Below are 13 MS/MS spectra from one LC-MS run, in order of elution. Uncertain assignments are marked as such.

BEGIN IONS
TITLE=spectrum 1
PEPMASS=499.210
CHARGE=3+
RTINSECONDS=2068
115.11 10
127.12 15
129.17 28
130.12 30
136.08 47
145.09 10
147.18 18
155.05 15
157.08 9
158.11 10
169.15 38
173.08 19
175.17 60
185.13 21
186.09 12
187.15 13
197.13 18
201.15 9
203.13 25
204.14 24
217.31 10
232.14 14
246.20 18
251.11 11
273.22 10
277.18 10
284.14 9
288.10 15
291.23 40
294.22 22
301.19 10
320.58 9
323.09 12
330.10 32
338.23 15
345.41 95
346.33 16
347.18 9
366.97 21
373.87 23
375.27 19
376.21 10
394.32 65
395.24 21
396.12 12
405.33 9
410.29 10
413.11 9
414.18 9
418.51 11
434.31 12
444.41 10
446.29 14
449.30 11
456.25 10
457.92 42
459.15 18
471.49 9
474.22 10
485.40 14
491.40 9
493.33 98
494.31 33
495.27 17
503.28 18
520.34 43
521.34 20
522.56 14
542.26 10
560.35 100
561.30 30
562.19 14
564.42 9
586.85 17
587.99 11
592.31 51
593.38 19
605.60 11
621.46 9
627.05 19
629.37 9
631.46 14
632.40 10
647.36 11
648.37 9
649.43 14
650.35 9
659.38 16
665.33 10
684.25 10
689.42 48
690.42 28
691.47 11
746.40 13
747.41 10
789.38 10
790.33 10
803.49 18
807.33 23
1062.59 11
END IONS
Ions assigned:
  147.18 y1+ +K
  204.14 y2+ +G
  291.23 y3+ +S
  394.32 y4+ +C
  493.33 y5+ +V
  592.31 y6+ +V
  689.42 y7+ +P
  345.41 y7++
  746.40 y8+ +G
  373.87 y8++
  803.49 y9+ +G
  503.28 y11++ +DS
  1062.59 y12+ +G
  203.13 b2+ +DS
  807.33 b9+
  129.17 y1-H2O+
  130.12 y1-NH3+
  187.15 y2-NH3+
  273.22 y3-H2O+
  185.13 b2-H2O+
  288.10 b3-H2O+
  474.22 b5-NH3+
  175.17 a2+
  395.24 y4+ isotope
  494.31 y5+ isotope
  593.38 y6+ isotope
  690.42 y7+ isotope
Peptide: DSCQGDSGGPVVCSGK - strong, 90%

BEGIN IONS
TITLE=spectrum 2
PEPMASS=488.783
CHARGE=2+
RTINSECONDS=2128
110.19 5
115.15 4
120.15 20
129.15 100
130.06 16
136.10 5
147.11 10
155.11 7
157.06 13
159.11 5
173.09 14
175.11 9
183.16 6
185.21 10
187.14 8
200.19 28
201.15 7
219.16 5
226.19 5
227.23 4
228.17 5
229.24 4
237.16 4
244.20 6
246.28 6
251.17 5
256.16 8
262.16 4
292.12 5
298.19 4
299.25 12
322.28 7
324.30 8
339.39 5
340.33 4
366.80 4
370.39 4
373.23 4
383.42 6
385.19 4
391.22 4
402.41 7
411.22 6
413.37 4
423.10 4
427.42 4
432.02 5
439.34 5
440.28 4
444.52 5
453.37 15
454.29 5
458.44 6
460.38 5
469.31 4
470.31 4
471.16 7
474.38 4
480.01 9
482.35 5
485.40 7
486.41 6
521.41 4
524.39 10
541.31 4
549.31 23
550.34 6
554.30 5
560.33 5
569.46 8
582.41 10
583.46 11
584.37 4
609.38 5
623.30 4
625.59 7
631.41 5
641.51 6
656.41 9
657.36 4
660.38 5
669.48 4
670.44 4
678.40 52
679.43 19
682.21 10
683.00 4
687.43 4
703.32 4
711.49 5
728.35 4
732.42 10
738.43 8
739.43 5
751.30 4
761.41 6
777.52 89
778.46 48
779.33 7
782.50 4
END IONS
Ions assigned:
  175.11 y1+ +R
  549.31 y4+ +FNI
  678.40 y5+ +E
  777.52 y6+ +V
  453.37 y7++ +K
  200.19 b2+ +AK
  299.25 b3+ +V
  157.06 y1-H2O+
  660.38 y5-H2O+
  183.16 b2-NH3+
  411.22 b4-NH3+
  480.01 precursor-H2O++
  120.15 immonium F
  550.34 y4+ isotope
  679.43 y5+ isotope
  778.46 y6+ isotope
Peptide: AKVEFNIR - strong, 90%
Cleavages seen: 5 of 7
Order taken from the database: F5-I7

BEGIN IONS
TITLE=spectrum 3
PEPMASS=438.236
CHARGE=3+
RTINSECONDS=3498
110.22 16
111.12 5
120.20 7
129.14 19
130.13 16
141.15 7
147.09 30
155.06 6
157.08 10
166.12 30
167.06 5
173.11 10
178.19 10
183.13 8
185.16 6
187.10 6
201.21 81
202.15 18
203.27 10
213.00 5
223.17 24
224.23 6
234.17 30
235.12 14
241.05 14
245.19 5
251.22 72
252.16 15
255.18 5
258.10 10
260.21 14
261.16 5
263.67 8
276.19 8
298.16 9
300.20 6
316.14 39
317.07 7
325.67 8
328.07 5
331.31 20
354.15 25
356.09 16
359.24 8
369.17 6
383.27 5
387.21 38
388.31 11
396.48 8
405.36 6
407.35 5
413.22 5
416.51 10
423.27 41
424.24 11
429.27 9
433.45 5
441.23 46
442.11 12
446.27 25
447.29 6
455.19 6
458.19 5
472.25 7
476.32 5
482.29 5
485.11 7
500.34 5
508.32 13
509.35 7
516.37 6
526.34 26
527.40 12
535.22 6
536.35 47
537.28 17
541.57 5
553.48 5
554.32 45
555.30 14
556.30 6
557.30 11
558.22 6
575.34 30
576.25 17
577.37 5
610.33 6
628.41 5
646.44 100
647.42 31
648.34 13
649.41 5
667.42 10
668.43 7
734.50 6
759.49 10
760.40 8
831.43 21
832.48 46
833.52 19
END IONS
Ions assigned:
  147.09 y1+ +K
  260.21 y2+ +I
  331.31 y3+ +A
  166.12 y3++
  446.27 y4+ +D
  575.34 y5+ +E
  646.44 y6+ +A
  759.49 y7+ +L
  251.22 b2+ +IH
  354.15 b3+ +C
  441.23 b4+ +S
  554.32 b5+ +I
  667.42 b6+ +L
  129.14 y1-H2O+
  429.27 y4-NH3+
  557.30 y5-H2O+
  423.27 b4-H2O+
  536.35 b5-H2O+
  223.17 a2+
  526.34 a5+
  110.22 immonium H
  424.24 b4-H2O+ isotope
  442.11 b4+ isotope
  447.29 y4+ isotope
  537.28 b5-H2O+ isotope
  555.30 b5+ isotope
  558.22 y5-H2O+ isotope
  647.42 y6+ isotope
Peptide: IHCSILAEDAIK - strong, 90%

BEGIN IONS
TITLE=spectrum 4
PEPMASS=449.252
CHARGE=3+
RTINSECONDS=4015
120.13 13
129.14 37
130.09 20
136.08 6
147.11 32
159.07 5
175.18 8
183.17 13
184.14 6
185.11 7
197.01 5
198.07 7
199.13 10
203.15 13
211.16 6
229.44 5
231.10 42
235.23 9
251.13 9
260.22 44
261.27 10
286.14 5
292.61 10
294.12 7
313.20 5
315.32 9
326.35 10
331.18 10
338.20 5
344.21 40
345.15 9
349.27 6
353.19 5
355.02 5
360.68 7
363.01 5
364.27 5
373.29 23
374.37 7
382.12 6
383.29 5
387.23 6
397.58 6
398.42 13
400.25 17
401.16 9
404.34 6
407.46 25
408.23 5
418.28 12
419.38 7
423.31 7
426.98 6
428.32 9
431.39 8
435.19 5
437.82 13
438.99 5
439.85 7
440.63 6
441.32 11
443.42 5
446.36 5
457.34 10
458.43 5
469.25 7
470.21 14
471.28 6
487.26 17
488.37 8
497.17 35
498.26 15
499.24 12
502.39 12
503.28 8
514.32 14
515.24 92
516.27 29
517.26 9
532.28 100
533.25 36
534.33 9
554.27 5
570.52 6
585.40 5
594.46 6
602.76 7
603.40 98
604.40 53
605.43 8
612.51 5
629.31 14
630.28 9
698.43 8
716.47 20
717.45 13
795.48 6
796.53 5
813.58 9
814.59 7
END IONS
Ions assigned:
  147.11 y1+ +K
  260.22 y2+ +L
  373.29 y3+ +I
  502.39 y4+ +E
  603.40 y5+ +T
  716.47 y6+ +L
  813.58 y7+ +P
  407.46 y7++
  331.18 b3+ +KSD
  418.28 b4+ +S
  532.28 b5+ +N
  629.31 b6+ +P
  315.32 b6++
  129.14 y1-H2O+
  585.40 y5-H2O+
  199.13 b2-NH3+
  313.20 b3-H2O+
  515.24 b5-NH3+
  374.37 y3+ isotope
  516.27 b5-NH3+ isotope
  533.25 b5+ isotope
Peptide: KSDSNPLTEILK at M+1 - strong, 90%
Cleavages seen: 9 of 11
Order taken from the database: K1-D3

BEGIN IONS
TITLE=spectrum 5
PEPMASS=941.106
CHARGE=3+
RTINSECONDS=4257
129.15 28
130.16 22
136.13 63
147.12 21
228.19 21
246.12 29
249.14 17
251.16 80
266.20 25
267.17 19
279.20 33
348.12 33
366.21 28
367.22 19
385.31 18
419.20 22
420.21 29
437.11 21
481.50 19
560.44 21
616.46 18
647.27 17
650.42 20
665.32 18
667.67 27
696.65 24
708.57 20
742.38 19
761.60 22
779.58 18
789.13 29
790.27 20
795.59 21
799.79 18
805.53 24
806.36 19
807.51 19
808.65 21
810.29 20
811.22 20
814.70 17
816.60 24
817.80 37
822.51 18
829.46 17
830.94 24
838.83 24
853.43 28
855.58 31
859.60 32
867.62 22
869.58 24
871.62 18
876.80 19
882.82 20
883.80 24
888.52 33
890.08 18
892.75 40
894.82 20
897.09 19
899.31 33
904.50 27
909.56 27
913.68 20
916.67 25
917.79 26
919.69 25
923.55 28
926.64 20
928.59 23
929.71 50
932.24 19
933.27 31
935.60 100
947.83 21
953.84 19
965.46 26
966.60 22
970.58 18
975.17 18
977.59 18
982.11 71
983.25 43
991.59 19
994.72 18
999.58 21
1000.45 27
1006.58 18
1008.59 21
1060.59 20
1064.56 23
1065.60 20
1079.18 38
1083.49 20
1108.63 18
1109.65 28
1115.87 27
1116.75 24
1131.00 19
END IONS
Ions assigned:
  147.12 y1+ +K
  246.12 y2+ +V
  855.58 y16++
  1079.18 y19++ +NWF
  266.20 b3+ +AGH
  665.32 b7+
  965.46 b9+ +NW
  696.65 b13++
  817.80 b15++ +EN
  1131.00 b21++
  859.60 b24+++ +ADE
  228.19 y2-H2O+
  420.21 b5-H2O+
  129.15 b2+ or y1-H2O+
  779.58 y7+ or b8+
Peptide: AGHTAQVNWFHAAENGDVHAFADEVK - very weak, 35%

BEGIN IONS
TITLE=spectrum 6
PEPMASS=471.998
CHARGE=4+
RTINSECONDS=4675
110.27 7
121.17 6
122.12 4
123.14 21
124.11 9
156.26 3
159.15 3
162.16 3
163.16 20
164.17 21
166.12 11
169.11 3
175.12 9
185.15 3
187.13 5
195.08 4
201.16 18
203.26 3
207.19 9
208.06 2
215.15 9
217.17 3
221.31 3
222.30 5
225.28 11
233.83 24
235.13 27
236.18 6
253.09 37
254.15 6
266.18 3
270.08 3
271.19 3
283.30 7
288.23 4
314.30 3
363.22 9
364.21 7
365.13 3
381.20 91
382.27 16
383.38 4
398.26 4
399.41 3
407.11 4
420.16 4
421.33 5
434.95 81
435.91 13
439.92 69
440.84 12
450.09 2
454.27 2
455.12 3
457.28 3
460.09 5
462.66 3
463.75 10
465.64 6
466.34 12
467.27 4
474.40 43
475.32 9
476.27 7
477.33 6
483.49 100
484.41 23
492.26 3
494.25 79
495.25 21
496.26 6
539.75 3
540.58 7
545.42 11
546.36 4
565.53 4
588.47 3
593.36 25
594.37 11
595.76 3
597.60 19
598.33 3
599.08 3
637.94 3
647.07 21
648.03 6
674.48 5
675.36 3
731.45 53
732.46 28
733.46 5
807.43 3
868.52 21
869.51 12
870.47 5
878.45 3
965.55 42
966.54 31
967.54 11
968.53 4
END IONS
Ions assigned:
  175.12 y1+ +R
  288.23 y2+ +L
  474.40 y3+ +W
  545.42 y4+ +A
  731.45 y6+ +GE
  868.52 y7+ +H
  434.95 y7++
  965.55 y8+ +P
  483.49 y8++
  647.07 y11++ +VDI
  253.09 b2+ +DH
  381.20 b3+ +Q
  494.25 b4+ +I
  593.36 b5+ +V
  807.43 b7+ +VD
  271.19 y2-NH3+
  457.28 y3-NH3+
  235.13 b2-H2O+
  363.22 b3-H2O+
  466.34 a4+
  597.60 y10++ or b11-H2O++
  159.15 immonium W
  382.27 b3+ isotope
  475.32 y3+ isotope
  495.25 b4+ isotope
  546.36 y4+ isotope
  594.37 b5+ isotope
  732.46 y6+ isotope
  869.51 y7+ isotope
  966.54 y8+ isotope
Peptide: DHQIVVDIPHGEAWLR - very strong, 99%
Cleavages seen: 12 of 15
Order taken from the database: D1-H2, V6-D7, G11-E12

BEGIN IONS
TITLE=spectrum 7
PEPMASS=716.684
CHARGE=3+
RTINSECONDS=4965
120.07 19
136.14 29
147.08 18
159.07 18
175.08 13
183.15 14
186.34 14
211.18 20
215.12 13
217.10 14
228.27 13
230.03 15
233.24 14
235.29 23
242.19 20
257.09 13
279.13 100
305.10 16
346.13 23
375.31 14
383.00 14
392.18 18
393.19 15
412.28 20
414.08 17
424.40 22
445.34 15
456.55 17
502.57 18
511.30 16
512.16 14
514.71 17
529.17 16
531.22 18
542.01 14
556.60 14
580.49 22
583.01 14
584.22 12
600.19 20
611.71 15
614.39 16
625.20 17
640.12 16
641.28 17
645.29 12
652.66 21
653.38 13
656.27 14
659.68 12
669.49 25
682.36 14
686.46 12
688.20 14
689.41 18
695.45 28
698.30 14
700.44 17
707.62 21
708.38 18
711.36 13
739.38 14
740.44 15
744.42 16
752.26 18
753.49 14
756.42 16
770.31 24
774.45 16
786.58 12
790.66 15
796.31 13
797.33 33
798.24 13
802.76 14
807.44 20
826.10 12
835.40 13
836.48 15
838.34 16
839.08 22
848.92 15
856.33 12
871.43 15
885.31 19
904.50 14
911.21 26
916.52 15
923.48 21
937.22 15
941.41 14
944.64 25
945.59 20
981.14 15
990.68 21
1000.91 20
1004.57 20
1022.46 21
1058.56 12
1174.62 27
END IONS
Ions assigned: none
Peptide: not identified

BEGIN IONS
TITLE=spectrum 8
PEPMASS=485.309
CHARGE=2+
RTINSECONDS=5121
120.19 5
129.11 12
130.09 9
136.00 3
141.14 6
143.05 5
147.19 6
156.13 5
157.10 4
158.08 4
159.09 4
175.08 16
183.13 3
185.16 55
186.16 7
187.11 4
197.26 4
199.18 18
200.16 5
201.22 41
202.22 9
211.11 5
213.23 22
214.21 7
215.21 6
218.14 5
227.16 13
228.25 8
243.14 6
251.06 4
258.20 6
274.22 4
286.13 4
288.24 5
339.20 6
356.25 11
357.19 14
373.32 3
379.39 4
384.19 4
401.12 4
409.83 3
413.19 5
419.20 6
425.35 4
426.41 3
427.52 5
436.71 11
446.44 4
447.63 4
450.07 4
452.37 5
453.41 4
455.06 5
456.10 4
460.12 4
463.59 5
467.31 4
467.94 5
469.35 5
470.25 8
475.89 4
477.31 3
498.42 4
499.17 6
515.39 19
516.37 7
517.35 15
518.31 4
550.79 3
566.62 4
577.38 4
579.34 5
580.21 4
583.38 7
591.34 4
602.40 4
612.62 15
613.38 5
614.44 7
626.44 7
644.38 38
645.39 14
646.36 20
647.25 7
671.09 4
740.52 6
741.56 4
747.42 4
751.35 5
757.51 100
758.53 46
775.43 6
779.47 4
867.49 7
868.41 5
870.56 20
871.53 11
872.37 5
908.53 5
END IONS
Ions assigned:
  175.08 y1+ +R
  288.24 y2+ +L
  515.39 y4+ +NL
  644.38 y5+ +E
  757.51 y6+ +L
  870.56 y7+ +L
  213.23 b2+ +VL
  158.08 y1-NH3+
  626.44 y5-H2O+
  185.16 a2+
  516.37 y4+ isotope
  645.39 y5+ isotope
  758.53 y6+ isotope
  871.53 y7+ isotope
Peptide: VLLENLLR - very strong, 98%
Cleavages seen: 6 of 7
Order taken from the database: N5-L6

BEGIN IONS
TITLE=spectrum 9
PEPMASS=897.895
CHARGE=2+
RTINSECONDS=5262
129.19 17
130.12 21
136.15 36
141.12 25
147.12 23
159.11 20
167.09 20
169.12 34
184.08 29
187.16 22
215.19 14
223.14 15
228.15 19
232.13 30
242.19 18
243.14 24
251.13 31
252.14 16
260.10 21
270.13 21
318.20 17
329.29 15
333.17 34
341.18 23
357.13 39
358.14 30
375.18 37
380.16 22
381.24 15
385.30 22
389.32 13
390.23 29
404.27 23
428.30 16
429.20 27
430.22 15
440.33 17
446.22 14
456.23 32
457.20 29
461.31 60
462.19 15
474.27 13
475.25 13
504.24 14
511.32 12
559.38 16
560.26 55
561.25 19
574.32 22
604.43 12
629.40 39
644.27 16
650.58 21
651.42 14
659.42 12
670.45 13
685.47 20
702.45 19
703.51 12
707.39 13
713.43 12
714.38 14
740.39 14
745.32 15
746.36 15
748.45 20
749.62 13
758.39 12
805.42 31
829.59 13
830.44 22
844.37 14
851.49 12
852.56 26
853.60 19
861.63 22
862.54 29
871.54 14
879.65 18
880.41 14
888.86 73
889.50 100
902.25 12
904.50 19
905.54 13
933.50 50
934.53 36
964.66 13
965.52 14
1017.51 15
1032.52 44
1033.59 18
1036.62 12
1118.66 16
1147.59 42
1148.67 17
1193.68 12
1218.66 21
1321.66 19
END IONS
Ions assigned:
  147.12 y1+ +K
  333.17 y3+ +GE
  390.23 y4+ +G
  461.31 y5+ +A
  574.32 y6+ +I
  702.45 y7+ +Q
  830.44 y8+ +Q
  933.50 y9+ +C
  1032.52 y10+ +V
  1147.59 y11+ +D
  1218.66 y12+ +A
  1321.66 y13+ +C
  260.10 b2+ +QM
  375.18 b3+ +D
  474.27 b4+ +V
  965.52 b9+
  129.19 y1-H2O+
  130.12 y1-NH3+
  242.19 b2-H2O+
  243.14 b2-NH3+
  357.13 b3-H2O+
  456.23 b4-H2O+
  560.26 b5-NH3+
  745.32 b7-H2O+
  746.36 b7-NH3+
  844.37 b8-H2O+
  232.13 a2+
  446.22 a4+
  888.86 precursor-H2O++
  462.19 y5+ isotope
  561.25 b5-NH3+ isotope
  934.53 y9+ isotope
  1033.59 y10+ isotope
  1148.67 y11+ isotope
Peptide: QMDVCADVCQQIAGGEK - strong, 90%

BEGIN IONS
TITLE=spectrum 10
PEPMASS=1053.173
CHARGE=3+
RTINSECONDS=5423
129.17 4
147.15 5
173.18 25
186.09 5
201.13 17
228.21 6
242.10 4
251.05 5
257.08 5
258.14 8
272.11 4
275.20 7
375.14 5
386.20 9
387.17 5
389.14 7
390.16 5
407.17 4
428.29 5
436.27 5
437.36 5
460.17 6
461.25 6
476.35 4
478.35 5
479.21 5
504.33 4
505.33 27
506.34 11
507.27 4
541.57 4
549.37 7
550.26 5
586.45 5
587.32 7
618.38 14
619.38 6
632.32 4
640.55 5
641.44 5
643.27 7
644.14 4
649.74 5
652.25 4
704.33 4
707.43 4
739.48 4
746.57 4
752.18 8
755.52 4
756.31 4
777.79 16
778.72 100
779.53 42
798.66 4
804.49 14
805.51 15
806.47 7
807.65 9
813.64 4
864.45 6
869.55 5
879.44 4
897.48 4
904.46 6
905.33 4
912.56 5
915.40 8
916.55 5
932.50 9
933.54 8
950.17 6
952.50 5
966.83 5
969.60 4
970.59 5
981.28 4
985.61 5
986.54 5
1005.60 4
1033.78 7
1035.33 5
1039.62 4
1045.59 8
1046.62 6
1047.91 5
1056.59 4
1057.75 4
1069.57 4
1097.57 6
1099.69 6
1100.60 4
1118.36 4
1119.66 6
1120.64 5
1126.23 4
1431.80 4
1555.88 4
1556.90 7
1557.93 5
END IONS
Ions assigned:
  147.15 y1+ +K
  275.20 y2+ +Q
  505.33 y4+ +TE
  618.38 y5+ +I
  804.49 y6+ +W
  932.50 y7+ +Q
  1045.59 y8+ +L
  1431.80 y12+
  1099.69 y19++
  201.13 b2+ +TV
  704.33 b6+
  1097.57 b9+ +QQH
  807.65 b14++
  129.17 y1-H2O+
  258.14 y2-NH3+
  386.20 y3-H2O+
  173.18 a2+
  506.34 y4+ isotope
  619.38 y5+ isotope
  1046.62 y8+ isotope
Peptide: TVMDQEQQHLSMGQINGSQLQWITEQK - very strong, 99%
Cleavages seen: 13 of 26
Order taken from the database: T1-V2, M3-E6, L10-Q14, N16-Q19, T24-E25

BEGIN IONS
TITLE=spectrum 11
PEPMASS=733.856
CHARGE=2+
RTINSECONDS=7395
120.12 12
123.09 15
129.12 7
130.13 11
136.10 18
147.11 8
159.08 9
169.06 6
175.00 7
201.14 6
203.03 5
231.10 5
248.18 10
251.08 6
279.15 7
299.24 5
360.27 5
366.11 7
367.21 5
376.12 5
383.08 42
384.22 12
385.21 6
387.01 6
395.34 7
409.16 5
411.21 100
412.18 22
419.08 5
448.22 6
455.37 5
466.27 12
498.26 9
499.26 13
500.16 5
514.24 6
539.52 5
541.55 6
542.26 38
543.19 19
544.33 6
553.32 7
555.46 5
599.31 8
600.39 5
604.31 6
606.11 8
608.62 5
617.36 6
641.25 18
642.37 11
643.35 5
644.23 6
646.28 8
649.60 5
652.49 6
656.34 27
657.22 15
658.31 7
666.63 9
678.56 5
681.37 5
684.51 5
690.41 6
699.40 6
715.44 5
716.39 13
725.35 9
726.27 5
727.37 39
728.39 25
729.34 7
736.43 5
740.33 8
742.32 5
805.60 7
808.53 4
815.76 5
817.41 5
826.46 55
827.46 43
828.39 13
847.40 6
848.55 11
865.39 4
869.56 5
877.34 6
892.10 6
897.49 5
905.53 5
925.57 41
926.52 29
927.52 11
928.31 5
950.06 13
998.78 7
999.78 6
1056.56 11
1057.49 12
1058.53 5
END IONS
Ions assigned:
  147.11 y1+ +K
  248.18 y2+ +T
  395.34 y3+ +F
  498.26 y4+ +C
  599.31 y5+ +T
  656.34 y6+ +G
  727.37 y7+ +A
  826.46 y8+ +V
  925.57 y9+ +V
  1056.56 y10+ +M
  411.21 b4+
  542.26 b5+ +M
  641.25 b6+ +V
  740.33 b7+ +V
  129.12 y1-H2O+
  130.13 y1-NH3+
  514.24 a5+
  120.12 immonium F
  412.18 b4+ isotope
  657.22 y6+ isotope
  926.52 y9+ isotope
Peptide: [-17.0265]-QADLMVVAGTCFTK - strong, 90%

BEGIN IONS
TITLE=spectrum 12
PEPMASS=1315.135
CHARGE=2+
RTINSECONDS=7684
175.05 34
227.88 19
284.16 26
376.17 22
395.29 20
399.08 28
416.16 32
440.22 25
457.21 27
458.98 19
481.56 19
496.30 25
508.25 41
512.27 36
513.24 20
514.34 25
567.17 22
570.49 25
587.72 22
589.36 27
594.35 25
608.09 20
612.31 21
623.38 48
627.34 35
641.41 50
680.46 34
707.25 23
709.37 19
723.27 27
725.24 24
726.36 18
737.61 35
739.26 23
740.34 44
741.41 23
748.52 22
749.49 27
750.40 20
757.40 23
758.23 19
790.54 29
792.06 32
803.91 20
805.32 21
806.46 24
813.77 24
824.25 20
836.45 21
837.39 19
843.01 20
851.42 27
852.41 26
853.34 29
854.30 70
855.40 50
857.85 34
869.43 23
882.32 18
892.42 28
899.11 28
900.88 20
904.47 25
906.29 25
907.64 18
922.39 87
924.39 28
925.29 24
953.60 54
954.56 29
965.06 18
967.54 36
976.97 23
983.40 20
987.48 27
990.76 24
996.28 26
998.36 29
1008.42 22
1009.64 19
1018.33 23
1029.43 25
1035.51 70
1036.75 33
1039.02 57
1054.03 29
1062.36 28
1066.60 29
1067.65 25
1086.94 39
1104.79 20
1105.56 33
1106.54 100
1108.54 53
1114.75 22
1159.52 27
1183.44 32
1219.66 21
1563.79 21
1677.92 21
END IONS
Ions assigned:
  175.05 y1+ +R
  508.25 y4+ +TCE
  623.38 y5+ +D
  851.42 y7+ +DL
  922.39 y8+ +A
  1035.51 y9+ +L
  1106.54 y10+ +A
  1219.66 y11+ +L
  1563.79 y14+ +NTE
  612.31 b6+
  725.24 b7+ +I
  854.30 b8+ +E
  953.60 b9+ +V
  1066.60 b10+ +I
  904.47 y8-H2O+
  594.35 b6-H2O+
  707.25 b7-H2O+
  836.45 b8-H2O+
  855.40 b8+ isotope
  954.56 b9+ isotope
  1067.65 b10+ isotope
Peptide: VNPADDIEVINTELALADLDTCER - strong, 90%

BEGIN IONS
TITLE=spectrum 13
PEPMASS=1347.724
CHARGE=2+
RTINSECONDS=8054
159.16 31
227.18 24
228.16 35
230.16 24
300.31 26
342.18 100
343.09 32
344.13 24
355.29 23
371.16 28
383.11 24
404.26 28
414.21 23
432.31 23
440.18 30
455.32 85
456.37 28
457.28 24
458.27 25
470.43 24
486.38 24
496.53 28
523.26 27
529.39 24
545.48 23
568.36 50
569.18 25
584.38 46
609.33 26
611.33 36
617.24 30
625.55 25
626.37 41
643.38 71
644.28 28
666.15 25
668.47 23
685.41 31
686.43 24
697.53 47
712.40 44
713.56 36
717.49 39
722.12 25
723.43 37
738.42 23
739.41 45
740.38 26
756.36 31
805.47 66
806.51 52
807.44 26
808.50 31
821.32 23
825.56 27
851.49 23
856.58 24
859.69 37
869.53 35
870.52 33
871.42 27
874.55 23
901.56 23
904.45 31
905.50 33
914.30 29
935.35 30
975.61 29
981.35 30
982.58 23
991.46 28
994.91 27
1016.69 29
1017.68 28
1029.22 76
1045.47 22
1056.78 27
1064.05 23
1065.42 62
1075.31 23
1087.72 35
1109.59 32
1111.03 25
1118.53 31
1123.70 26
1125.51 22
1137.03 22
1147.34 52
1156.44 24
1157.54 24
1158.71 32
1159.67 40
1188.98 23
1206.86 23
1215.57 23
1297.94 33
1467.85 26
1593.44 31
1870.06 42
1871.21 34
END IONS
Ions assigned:
  717.49 y6+
  901.56 y8+ +AL
  1016.69 y9+ +D
  1087.72 y10+ +A
  1297.94 y12+ +PI
  1467.85 y14+ +GL
  851.49 y16++ +YA
  1870.06 y18+ +PA
  1064.05 y20++ +EQ
  342.18 b3+ +IDI
  455.32 b4+ +L
  568.36 b5+ +L
  697.53 b6+ +E
  825.56 b7+ +Q
  808.50 b7-NH3+
  904.45 b8-H2O+
  905.50 b8-NH3+
  975.61 b9-H2O+
  456.37 b4+ isotope
  569.18 b5+ isotope
  1871.21 y18+ isotope
Peptide: IDILLEQPAYAGLPIADALNAELDR - very strong, 99%
Cleavages seen: 12 of 24
Order taken from the database: I1-I3, P8-A9, Y10-A11, G12-L13, P14-I15, A18-L19, N20-R25

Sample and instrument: The digest was prepared with trypsin. Fragmentation was carried out by HCD, with Orbitrap Fusion as the instrument. Low-resolution MS/MS; allow 0.5 m/z on fragment masses.